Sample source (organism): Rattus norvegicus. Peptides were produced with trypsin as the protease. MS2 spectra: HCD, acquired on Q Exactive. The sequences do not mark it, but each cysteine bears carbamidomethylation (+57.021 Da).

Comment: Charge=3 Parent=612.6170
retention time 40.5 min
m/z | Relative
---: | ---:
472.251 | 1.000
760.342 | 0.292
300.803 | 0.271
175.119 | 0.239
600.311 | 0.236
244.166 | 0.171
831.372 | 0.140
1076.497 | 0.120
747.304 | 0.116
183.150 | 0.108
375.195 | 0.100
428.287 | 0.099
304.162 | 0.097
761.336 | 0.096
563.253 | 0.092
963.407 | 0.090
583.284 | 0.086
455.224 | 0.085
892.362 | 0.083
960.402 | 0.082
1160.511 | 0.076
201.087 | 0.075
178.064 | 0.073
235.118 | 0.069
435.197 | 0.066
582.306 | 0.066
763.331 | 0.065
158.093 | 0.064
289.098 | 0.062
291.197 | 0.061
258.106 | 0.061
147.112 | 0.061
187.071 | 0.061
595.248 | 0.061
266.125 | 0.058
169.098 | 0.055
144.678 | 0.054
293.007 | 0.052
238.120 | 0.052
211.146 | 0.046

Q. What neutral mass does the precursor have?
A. The value is 1834.829 Da, the product of (m/z − 1.00728) and 3.

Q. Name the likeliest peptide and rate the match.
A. LPAEHQAEEACQPAER
Probability: 0.99

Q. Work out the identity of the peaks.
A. 158.093 y(1)-NH3, 169.098 internal PA, 175.119 y(1), 183.150 a(2), 201.087 internal AE, 211.146 b(2), 266.125 internal HQ, 289.098 internal CQ, 304.162 y(2), 375.195 y(3), 435.197 internal PAEH, 455.224 y(4)-NH3, 472.251 y(4), 563.253 internal PAEHQ, 582.306 y(5)-H2O, 583.284 y(5)-NH3, 600.311 y(5), 760.342 y(6), 831.372 y(7), 960.402 y(8), 1076.497 b(10), 1160.511 y(10)

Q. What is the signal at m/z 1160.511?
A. At m/z 1160.511 the ion is y(10), which denotes the last 10 residues (AEEACQPAER), charge 1+.